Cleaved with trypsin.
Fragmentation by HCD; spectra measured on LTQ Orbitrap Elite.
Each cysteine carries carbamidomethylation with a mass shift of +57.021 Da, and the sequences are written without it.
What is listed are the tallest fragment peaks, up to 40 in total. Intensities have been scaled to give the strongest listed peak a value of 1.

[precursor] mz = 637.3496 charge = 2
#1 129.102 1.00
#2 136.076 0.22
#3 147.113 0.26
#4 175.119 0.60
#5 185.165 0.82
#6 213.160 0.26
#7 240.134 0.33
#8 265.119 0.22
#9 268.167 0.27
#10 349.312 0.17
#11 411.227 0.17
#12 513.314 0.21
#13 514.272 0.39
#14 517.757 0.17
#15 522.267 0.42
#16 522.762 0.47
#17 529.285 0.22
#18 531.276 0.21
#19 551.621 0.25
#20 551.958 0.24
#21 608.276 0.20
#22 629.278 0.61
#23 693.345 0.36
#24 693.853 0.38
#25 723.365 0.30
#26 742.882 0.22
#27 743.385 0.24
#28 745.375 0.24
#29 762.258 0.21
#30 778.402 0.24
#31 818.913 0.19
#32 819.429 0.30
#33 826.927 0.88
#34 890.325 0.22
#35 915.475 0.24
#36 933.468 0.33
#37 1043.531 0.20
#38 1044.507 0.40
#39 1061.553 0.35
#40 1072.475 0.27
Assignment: LVQNGTLHTYK
Match confidence: very strong, 99%
Stretches of unproven order: L1-V2, G5-H8, T9-Y10
Peak assignments: {"y1-H2O+": 129.102, "imm(Y)": 136.076, "y1+": 147.113, "a2+": 185.165, "b2+": 213.160, "y3+": 411.227, "y9-H2O++": 522.267, "y9-NH3++": 522.762, "y9++": 531.276, "y6-NH3+": 745.375, "y7+": 819.429, "y8-H2O+": 915.475, "y8+": 933.468, "y9-H2O+": 1043.531, "y9-NH3+": 1044.507, "y9+": 1061.553}